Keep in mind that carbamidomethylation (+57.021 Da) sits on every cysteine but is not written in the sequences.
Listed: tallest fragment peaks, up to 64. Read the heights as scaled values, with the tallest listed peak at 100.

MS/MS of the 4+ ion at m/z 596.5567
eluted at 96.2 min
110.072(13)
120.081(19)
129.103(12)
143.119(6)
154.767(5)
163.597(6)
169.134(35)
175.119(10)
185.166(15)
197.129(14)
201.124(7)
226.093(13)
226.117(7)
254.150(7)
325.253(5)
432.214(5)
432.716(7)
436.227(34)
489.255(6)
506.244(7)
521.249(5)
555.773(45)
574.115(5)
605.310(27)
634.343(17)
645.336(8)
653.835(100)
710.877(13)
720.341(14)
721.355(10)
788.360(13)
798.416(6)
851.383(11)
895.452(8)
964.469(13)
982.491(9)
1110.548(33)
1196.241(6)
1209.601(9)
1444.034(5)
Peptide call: LAMQEFMILPVGASNFKEAMR
Conf.: secure
Elemental formula: C106H171N27O29S3
Matched intensity: 72%
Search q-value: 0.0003
Protein match: Beta-enolase (ENO3, A0ABM5EJR9)
Taxon: Pogona vitticeps
Precursor neutral mass: 2382.198 Da
Residues the ladder does not order: L1-F6, G12-A13, N15-F16, E18-M20
Fragment ions:
- 120.081: Imm-F
- 169.134: int PV-CO
- 175.119: y1
- 197.129: int PV
- 254.150: int PVG
- 436.227: y12^3
- 506.244: y4
- 521.249: int EFMI
- 555.773: y10^2
- 605.310: y11^2
- 634.343: y5
- 645.336: y12-NH3^2
- 653.835: y12^2
- 720.341: b6
- 851.383: b7
- 895.452: y7
- 964.469: b8
- 982.491: y8
- 1110.548: y10
- 1209.601: y11

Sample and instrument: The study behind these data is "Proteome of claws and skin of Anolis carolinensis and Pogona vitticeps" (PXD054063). Species listed for the study: Anolis carolinensis and Pogona vitticeps. Experimental condition: material: back skin. Proteolysis was carried out with trypsin. Fragment spectra were generated by HCD and measured on Orbitrap Exploris 480.